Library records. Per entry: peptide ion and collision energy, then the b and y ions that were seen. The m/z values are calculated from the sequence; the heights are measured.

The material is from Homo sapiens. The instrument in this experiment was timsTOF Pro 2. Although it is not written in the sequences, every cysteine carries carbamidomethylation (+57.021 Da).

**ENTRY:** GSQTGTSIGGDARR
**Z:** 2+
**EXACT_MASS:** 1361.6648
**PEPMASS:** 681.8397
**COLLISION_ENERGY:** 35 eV
m/z I(rel) label
374.17 56 b4
402.26 100 y3
532.24 89 b6
574.31 85 y5
619.27 47 b7
631.33 44 y6
789.37 97 b9
932.49 53 y9
961.42 32 b11
989.51 45 y10
1188.56 61 b13

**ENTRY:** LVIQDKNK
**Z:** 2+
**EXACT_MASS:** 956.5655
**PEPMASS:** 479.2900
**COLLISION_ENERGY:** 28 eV
m/z I(rel) label
213.16 15 b2
261.16 6 y2
326.24 19 b3
389.25 12 y3
504.28 40 y4
569.33 16 b5
632.34 50 y5
697.42 8 b6
745.42 100 y6
811.47 14 b7
844.49 35 y7

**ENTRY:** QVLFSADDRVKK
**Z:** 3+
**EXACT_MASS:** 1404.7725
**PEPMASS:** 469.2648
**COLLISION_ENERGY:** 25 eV
m/z I(rel) label
228.13 35 b2
323.21 36 y5 2+
341.22 12 b3
380.72 19 y6 2+
459.75 40 y8 2+
530.38 44 y4
533.29 100 y9 2+
589.83 44 y10 2+
630.34 9 b11 2+
639.36 44 y11 2+
645.40 19 y5
760.43 14 y6
831.47 28 y7
918.50 48 y8
1065.57 28 y9
1178.65 21 y10

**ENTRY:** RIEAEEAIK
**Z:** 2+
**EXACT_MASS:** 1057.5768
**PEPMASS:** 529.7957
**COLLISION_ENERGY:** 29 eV
m/z I(rel) label
260.20 10 y2
270.19 9 b2
331.23 8 y3
460.28 18 y4
470.27 6 b4
599.31 30 b5
660.36 4 y6
728.36 100 b6
789.40 8 y7
799.39 86 b7
902.48 4 y8
912.48 51 b8

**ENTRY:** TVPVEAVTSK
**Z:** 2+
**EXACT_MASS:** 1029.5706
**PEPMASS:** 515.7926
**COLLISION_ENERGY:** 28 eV
m/z I(rel) label
201.12 8 b2
234.14 7 y2
298.18 7 b3
335.19 10 y3
397.24 11 b4
434.26 9 y4
505.30 8 y5
597.32 10 b6
634.34 37 y6
733.41 11 y7
797.44 6 b8
830.46 100 y8
929.53 3 y9

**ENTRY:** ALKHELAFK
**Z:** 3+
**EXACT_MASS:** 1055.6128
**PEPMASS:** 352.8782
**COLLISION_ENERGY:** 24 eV
m/z I(rel) label
225.64 33 b4 2+
290.17 15 b5 2+
294.18 13 y2
313.22 10 b3
346.71 13 b6 2+
365.22 17 y3
372.71 18 y6 2+
436.75 22 y7 2+
450.28 6 b4
478.30 24 y4
493.30 23 y8 2+
579.32 34 b5
607.34 56 y5
692.41 14 b6
744.40 100 y6
763.45 17 b7
872.50 7 y7

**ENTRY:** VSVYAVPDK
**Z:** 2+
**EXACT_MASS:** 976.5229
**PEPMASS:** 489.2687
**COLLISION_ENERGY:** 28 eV
m/z I(rel) label
262.14 29 y2
286.18 15 b3
359.19 100 y3
449.24 23 b4
458.26 16 y4
520.28 17 b5
529.30 28 y5
692.36 91 y6
791.43 42 y7
878.46 84 y8

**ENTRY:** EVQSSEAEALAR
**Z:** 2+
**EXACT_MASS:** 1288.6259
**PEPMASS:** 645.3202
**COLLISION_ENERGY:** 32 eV
m/z I(rel) label
246.16 26 y2
357.18 34 b3
359.24 19 y3
430.28 42 y4
444.21 27 b4
531.24 21 b5
559.32 21 y5
630.36 90 y6
660.28 11 b6
731.32 27 b7
759.40 43 y7
846.43 100 y8
860.36 22 b8
931.40 9 b9
933.46 93 y9
1044.48 18 b10
1061.52 53 y10

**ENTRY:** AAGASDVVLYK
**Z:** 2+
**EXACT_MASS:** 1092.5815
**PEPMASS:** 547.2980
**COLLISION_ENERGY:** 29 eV
m/z I(rel) label
200.10 6 b3
271.14 12 b4
310.18 12 y2
358.17 2 b5
423.26 28 y3
473.20 3 b6
522.33 26 y4
572.27 7 b7
621.40 12 y5
671.34 6 b8
736.42 25 y6
784.42 7 b9
823.46 77 y7
894.49 23 y8
947.48 2 b10
951.51 100 y9
1022.55 12 y10

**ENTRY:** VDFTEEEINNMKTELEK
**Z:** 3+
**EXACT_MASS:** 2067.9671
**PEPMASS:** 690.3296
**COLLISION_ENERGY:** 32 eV
m/z I(rel) label
276.16 49 y2
362.17 39 b3
389.24 26 y3
463.22 41 b4
496.76 60 y8 2+
518.28 19 y4
592.26 7 b5
610.32 71 y10 2+
619.33 33 y5
674.84 74 y11 2+
721.30 32 b6
739.36 98 y12 2+
747.42 6 y6
803.89 83 y13 2+
850.35 14 b7
854.41 71 y14 2+
878.47 38 y7
927.94 100 y15 2+
961.94 51 b16 2+
963.43 14 b8
985.46 90 y16 2+
992.51 27 y8
1106.55 46 y9
1219.64 21 y10
1348.68 15 y11

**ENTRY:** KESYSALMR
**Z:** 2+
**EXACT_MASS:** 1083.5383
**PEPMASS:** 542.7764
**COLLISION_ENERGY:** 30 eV
m/z I(rel) label
258.14 28 b2
306.16 25 y2
345.18 23 b3
419.24 6 y3
490.28 9 y4
508.24 4 b4
577.31 57 y5
595.27 16 b5
666.31 36 b6
740.38 25 y6
779.39 19 b7
827.41 82 y7
910.43 9 b8
956.45 100 y8

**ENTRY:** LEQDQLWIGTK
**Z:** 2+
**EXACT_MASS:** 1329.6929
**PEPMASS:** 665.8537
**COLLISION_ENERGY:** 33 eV
m/z I(rel) label
243.13 42 b2
248.16 16 y2
305.18 32 y3
371.19 19 b3
418.27 69 y4
486.22 15 b4
604.35 100 y5
614.28 35 b5
717.43 67 y6
727.36 24 b6
845.49 30 y7
913.44 14 b7
960.51 63 y8
1026.53 17 b8
1083.55 11 b9
1088.57 34 y9
1184.59 10 b10
1217.62 14 y10